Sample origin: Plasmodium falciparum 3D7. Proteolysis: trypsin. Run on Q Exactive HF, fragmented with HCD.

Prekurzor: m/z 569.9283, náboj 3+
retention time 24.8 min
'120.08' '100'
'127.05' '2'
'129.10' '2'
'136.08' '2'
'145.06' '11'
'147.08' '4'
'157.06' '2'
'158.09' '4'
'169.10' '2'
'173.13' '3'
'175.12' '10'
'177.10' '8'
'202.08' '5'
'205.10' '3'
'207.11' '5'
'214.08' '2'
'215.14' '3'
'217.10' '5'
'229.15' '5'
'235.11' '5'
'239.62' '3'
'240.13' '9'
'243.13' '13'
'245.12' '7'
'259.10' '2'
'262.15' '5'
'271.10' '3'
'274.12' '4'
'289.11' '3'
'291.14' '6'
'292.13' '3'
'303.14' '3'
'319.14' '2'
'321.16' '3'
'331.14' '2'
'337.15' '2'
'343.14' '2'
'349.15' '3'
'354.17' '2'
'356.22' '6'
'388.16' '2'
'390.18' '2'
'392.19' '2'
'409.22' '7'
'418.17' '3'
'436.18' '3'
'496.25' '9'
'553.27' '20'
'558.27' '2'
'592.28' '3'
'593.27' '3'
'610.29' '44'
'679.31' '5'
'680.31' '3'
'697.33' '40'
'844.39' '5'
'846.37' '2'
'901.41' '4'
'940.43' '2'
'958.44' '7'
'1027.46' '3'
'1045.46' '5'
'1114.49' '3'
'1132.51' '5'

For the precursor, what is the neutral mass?
Using (m/z − 1.00728) × 3, the mass is 1706.763 Da.

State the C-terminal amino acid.
Arginine, written R.

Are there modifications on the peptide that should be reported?
No modification to report.

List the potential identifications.
1. GSLGGGFSSGGFSGGSFSR [0.99]

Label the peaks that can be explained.
120.08 immonium F; 127.05 b2-H2O; 145.06 b2; 158.09 y1-NH3; 175.12 y1; 177.10 int(GF-CO); 202.08 int(SGG); 205.10 int(GF); 207.11 int(FS-CO); 217.10 int(FS-H2O); 235.11 int(FS); 239.62 y4-H2O^2+; 240.13 b3-H2O; 245.12 y2-NH3; 262.15 y2; 274.12 int(GFS-H2O); 289.11 int(SSGG); 292.13 int(GFS); 319.14 int(GGGF); 349.15 int(GGFS); 354.17 b5-H2O; 392.19 y3-NH3; 409.22 y3; 496.25 y4; 553.27 y5; 558.27 b7-H2O; 592.28 y6-H2O; 593.27 y6-NH3; 610.29 y6; 679.31 y7-H2O; 680.31 y7-NH3; 697.33 y7; 844.39 y8; 846.37 b11-H2O; 901.41 y9; 940.43 y10-H2O; 958.44 y10; 1027.46 y11-H2O; 1045.46 y11; 1114.49 y12-H2O; 1132.51 y12

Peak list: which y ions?
y1, y2, y3, y4, y5, y6, y7, y8, y9, y10, y11 and y12.

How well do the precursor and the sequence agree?
Theoretical m/z = 569.9289, thus error = -1.0 ppm.

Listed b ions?
b2.

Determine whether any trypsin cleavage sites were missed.
None present.